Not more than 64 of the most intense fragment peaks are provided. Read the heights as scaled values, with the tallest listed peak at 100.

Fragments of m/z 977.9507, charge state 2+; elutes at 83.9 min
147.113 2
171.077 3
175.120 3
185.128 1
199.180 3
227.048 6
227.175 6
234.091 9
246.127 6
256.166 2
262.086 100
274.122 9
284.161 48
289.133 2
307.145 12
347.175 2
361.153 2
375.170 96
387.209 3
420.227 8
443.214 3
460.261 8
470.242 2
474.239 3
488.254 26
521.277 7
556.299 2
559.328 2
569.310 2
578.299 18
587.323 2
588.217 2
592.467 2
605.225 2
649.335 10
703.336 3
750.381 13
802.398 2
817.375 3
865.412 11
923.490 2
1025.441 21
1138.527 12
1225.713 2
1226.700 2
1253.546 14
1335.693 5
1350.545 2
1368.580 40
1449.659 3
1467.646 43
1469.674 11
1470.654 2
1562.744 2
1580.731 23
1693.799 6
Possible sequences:
1) TC[+57.0215]IIVDDIC[+57.0215]DTAGTLC[+57.0215]K: confident
Monoisotopic mass: 1953.8846 Da | Error: +1.2 ppm | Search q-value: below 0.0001 | Protein match: Ribose-phosphate pyrophosphokinase (prs, A1B8P5) | Location: 225-241 | Organism: Paracoccus denitrificans | Stretches of unproven order: T1-C2
Peak labels:
262.086: b2+
375.170: b3+
1467.646: y13+
1368.580: y12+
488.254: b4+
1580.731: y14+
1025.441: y9+
578.299: y5+
1253.546: y11+
750.381: y7+
1138.527: y10+
307.145: y2+
865.412: y8+
649.335: y6+
234.091: a2+
274.122: C[+57.0215]I internal
460.261: a4+
420.227: y3+
521.277: y4+
227.175: II internal
246.127: C[+57.0215]I-CO internal
199.180: II-CO internal
443.214: IVDD internal
387.209: C[+57.0215]II internal
817.375: b7+
289.133: y2-H2O+
587.323: b5+
147.113: y1+
470.242: b4-H2O+
559.328: a5+
569.310: b5-H2O+
347.175: a3+

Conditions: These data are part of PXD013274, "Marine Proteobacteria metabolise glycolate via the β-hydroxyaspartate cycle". The sample comes from Paracoccus denitrificans PD1222. Digestion of the proteins employed trypsin. Tandem mass spectra were obtained on Q Exactive.